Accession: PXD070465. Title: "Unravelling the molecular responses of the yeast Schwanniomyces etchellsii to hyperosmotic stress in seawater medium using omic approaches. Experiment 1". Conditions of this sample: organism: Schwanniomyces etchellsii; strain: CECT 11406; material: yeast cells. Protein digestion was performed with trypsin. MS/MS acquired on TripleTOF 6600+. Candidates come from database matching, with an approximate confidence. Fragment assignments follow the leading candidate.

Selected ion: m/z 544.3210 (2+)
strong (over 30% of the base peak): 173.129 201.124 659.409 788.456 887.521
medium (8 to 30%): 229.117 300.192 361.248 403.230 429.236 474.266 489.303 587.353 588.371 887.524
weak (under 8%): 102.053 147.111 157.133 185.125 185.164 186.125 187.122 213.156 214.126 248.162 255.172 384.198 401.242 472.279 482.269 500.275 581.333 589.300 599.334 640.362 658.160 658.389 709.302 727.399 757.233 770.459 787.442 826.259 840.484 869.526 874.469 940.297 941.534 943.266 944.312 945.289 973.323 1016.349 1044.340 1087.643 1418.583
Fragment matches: y1 (147.111); y2 (248.162); y3 (361.248); y4 (489.303); y5 (588.371); y6 (659.409); y7 (788.456); y8 (887.521); b2 (201.124); b3 (300.192); b4 (429.236); b5 (500.275); b6 (599.334); b7 (727.399); b8 (840.484); b9 (941.534); y4-NH3 (472.279); b5-H2O (482.269); b6-H2O (581.333); a2 (173.129); a4 (401.242); p (1087.643); VE internal (229.117)
Rank 1: SLVEAVQITK (very strong, 99%)
Molecular formula: C48H86N12O16
Theoretical neutral mass: 1086.6285 Da
Mass error: -0.9 ppm
Backbone bonds with an ion: 8 of 9
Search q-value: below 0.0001
Precursor neutral mass: 1086.627 Da
Stretches of unproven order: S1-L2